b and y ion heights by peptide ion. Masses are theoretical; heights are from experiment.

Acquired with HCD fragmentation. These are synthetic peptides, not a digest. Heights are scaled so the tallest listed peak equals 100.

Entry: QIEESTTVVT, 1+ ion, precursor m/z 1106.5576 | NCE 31
789.3625, 16 <b7>; 688.3148, 13 <b6>; 587.2672, 39 <b5>; 500.2351, 100 <b4>; 371.1925, 89 <b3>;
242.1499, 51 <b2>

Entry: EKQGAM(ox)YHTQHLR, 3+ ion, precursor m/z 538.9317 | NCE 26
791.4271, 6 <y6>; 679.3251, 81 <y11++>; 654.3682, 19 <y5>; 615.2958, 100 <y10++>; 586.7851, 13 <y9++>;
553.3205, 10 <y4>; 551.2665, 6 <y8++>; 425.2619, 3 <y3>; 396.2172, 6 <y6++>; 386.2034, 13 <b3>;
258.1448, 6 <b2>; 175.1190, 6 <y1>

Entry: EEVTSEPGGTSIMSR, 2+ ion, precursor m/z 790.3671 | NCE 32
1321.6416, 2 <y13>; 1222.5732, 17 <y12>; 1121.5255, 14 <y11>; 1034.4935, 11 <y10>; 905.4509, 100 <y9>;
808.3982, 5 <y8>; 751.3767, 1 <y7>; 593.3076, 2 <y5>; 459.2086, 2 <b4>; 453.2291, 9 <y9++>;
393.1915, 2 <y3>; 358.1609, 5 <b3>; 259.0925, 20 <b2>; 175.1190, 5 <y1>

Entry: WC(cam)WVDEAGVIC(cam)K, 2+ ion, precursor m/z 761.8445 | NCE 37
1336.6024, 3 <y11>; 1176.5718, 12 <y10>; 990.4924, 21 <y9>; 891.4241, 29 <y8>; 776.3971, 13 <y7>;
647.3545, 22 <y6>; 576.3174, 27 <y5>; 533.1965, 6 <b3>; 519.2960, 10 <y4>; 420.2275, 57 <y3>;
347.1172, 70 <b2>; 307.1435, 100 <y2>; 147.1128, 12 <y1>

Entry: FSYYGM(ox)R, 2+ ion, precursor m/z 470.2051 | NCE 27
792.3345, 67 <y6>; 705.3025, 100 <y5>; 542.2391, 86 <y4>; 398.1711, 6 <b3>; 396.6709, 2 <y6++>;
379.1758, 60 <y3>; 353.1549, 23 <y5++>; 322.1544, 2 <y2>; 271.6232, 2 <y4++>; 235.1077, 55 <b2>;
175.1190, 4 <y1>

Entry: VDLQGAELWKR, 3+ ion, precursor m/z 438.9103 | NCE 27
987.5370, 8 <y8>; 859.4785, 54 <y7>; 802.4570, 7 <y6>; 731.4199, 14 <y5>; 608.3276, 100 <y10++>;
602.3773, 17 <y4>; 550.8142, 76 <y9++>; 494.2722, 48 <y8++>; 489.2932, 21 <y3>; 430.2429, 68 <y7++>;
401.7321, 4 <y6++>; 366.2136, 4 <y5++>; 328.1867, 4 <b3>; 303.2139, 8 <y2>; 301.6923, 4 <y4++>;
215.1026, 39 <b2>; 175.1190, 12 <y1>

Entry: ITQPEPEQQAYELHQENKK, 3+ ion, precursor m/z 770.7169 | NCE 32
1741.8503, 4 <y14>; 1515.7550, 4 <y12>; 1387.6964, 7 <y11>; 1259.6378, 17 <y10>; 1188.6007, 14 <y9>;
1025.5375, 12 <y8>; 984.4765, 45 <y16++>; 935.9501, 4 <y15++>; 896.4948, 13 <y7>; 871.4288, 100 <y14++>;
822.9025, 5 <y13++>; 783.4108, 20 <y6>; 758.3812, 7 <y12++>; 694.3519, 3 <y11++>; 646.3519, 10 <y5>;
630.3226, 6 <y10++>; 594.8040, 2 <y9++>; 569.2930, 2 <b5>; 518.2933, 7 <y4>; 448.7511, 2 <y7++>;
392.2090, 1 <y6++>; 389.2507, 8 <y3>; 343.1976, 2 <b3>; 275.2078, 2 <y2>; 215.1390, 7 <b2>;
147.1128, 6 <y1>

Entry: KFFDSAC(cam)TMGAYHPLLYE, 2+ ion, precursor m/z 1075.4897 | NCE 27
1612.7134, 2 <y14>; 1516.6348, 13 <b13>; 1454.6443, 5 <y12>; 1379.5759, 9 <b12>; 1294.6136, 5 <y11>;
1216.5126, 8 <b11>; 1193.5659, 6 <y10>; 1145.4755, 3 <b10>; 1088.4540, 9 <b9>; 1062.5255, 16 <y9>;
1011.4423, 5 <y17++>; 1005.5040, 4 <y8>; 1001.9631, 53 <b17++>; 957.4135, 6 <b8>; 934.4669, 7 <y7>;
920.4315, 100 <b16++>; 864.3738, 34 <y15++>; 863.8895, 76 <b15++>; 856.3658, 7 <b7>; 807.3474, 17 <b14++>;
771.4036, 13 <y6>; 758.8210, 37 <b13++>; 696.3351, 11 <b6>; 634.3447, 69 <y5>; 625.2980, 6 <b5>;
597.2866, 2 <y10++>; 538.2660, 26 <b4>; 424.2078, 7 <y3>; 423.2391, 7 <b3>; 311.1237, 8 <y2>;
276.1707, 10 <b2>; 148.0604, 2 <y1>

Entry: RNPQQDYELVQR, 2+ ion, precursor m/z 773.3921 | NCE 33
1389.6757, 40 <y11>; 1371.6652, 20 <b11>; 1275.6328, 60 <y10>; 1243.6066, 20 <b10>; 1144.5382, 20 <b9>;
1031.4541, 40 <b8>; 807.4359, 100 <y6>; 739.3482, 100 <b6>; 515.3300, 40 <y4>; 271.1513, 40 <b2>;
175.1190, 60 <y1>

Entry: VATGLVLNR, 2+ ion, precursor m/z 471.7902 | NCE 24
843.5047, 23 <y8>; 772.4676, 100 <y7>; 671.4199, 52 <y6>; 614.3984, 22 <y5>; 541.3344, 4 <b6>;
501.3144, 67 <y4>; 442.2660, 11 <b5>; 422.2560, 3 <y8++>; 402.2459, 46 <y3>; 386.7374, 32 <y7++>;
329.1819, 4 <b4>; 307.7029, 4 <y5++>; 289.1619, 12 <y2>; 272.1605, 25 <b3>; 175.1190, 4 <y1>;
171.1128, 62 <b2>

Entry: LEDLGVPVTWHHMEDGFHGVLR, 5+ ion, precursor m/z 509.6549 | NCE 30
1297.6106, 5 <y11>; 1160.5518, 10 <y10>; 1029.5112, 12 <y9>; 959.4625, 4 <y16++>; 910.9361, 10 <y15++>;
900.4686, 5 <y8>; 861.4019, 31 <y14++>; 810.8781, 12 <y13++>; 785.4417, 11 <y7>; 717.8384, 31 <y12++>;
649.3090, 40 <y11++>; 639.9774, 100 <y16+++>; 627.3348, 9 <b6>; 607.6265, 47 <y15+++>; 581.3518, 17 <y5>;
580.7795, 26 <y10++>; 574.6037, 76 <y14+++>; 540.9211, 10 <y13+++>; 528.2664, 32 <b5>; 515.2593, 3 <y9++>;
478.8947, 24 <y12+++>; 450.7379, 4 <y8++>; 444.2929, 37 <y4>; 433.2084, 20 <y11+++>; 393.2245, 18 <y7++>;
387.2714, 3 <y3>; 358.1609, 15 <b3>; 291.1795, 25 <y5++>; 288.2030, 3 <y2>; 243.1339, 12 <b2>;
175.1190, 14 <y1>

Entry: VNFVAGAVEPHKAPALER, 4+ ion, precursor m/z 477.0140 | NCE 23
1018.5792, 2 <y9>; 784.4676, 2 <y7>; 772.9308, 19 <y15++>; 723.3966, 100 <y14++>; 687.8781, 53 <y13++>;
659.3673, 14 <y12++>; 656.3726, 3 <y6>; 623.8488, 18 <y11++>; 602.6601, 3 <y17+++>; 588.3140, 2 <b6>;
585.3355, 7 <y5>; 574.3146, 8 <y10++>; 564.6458, 14 <y16+++>; 515.6230, 13 <y15+++>; 509.7932, 29 <y9++>;
488.2827, 2 <y4>; 482.6002, 48 <y14+++>; 461.2669, 5 <y8++>; 460.2554, 3 <b4>; 458.9211, 15 <y13+++>;
439.9140, 5 <y12+++>; 417.2456, 2 <y3>; 416.2349, 6 <y11+++>; 392.7374, 2 <y7++>; 361.1870, 21 <b3>;
340.1979, 7 <y9+++>; 293.1714, 5 <y5++>; 214.1186, 31 <b2>